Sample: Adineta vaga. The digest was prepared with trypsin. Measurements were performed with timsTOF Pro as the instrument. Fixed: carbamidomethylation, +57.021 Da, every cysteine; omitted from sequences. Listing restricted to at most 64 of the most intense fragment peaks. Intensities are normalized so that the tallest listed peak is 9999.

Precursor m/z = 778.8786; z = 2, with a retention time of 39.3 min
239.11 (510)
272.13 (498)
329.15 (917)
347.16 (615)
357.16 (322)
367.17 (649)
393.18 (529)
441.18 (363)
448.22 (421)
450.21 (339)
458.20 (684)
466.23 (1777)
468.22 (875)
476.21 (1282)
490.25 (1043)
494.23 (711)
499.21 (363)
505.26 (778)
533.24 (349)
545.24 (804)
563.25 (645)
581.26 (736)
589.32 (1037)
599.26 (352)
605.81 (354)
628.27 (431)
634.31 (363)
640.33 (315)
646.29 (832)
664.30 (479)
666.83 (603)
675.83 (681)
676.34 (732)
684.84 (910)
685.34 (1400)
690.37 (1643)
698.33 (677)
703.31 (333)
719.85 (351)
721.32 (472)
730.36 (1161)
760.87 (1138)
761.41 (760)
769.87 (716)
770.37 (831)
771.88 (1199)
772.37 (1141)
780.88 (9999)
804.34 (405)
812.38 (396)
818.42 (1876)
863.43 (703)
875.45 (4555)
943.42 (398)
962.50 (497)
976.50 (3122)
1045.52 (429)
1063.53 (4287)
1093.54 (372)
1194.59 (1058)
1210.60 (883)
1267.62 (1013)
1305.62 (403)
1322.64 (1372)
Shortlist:
1) TSTGFSTGGATVDDIK (confidence 0.75)
2) something else (confidence 0.25)
Precursor neutral mass: 1555.743 Da
Fragment ions: {"272.13": "b3-H2O", "329.15": "b4-H2O", "347.16": "b4", "393.18": "internal STGF", "466.23": "a5", "476.21": "b5-H2O", "490.25": "y4", "494.23": "b5", "563.25": "b6-H2O", "581.26": "b6", "589.32": "y5", "605.81": "y12++", "634.31": "y13++", "664.30": "b7-H2O", "675.83": "y14-H2O++", "676.34": "y14-NH3++", "684.84": "y14++", "685.34": "y14++ isotope", "690.37": "y6", "719.85": "y15-NH3++", "721.32": "b8-H2O", "761.41": "y7", "769.87": "precursor-H2O++", "770.37": "precursor-NH3++", "818.42": "y8", "875.45": "y9", "976.50": "y10", "1045.52": "y11-H2O", "1063.53": "y11", "1210.60": "y12", "1267.62": "y13"}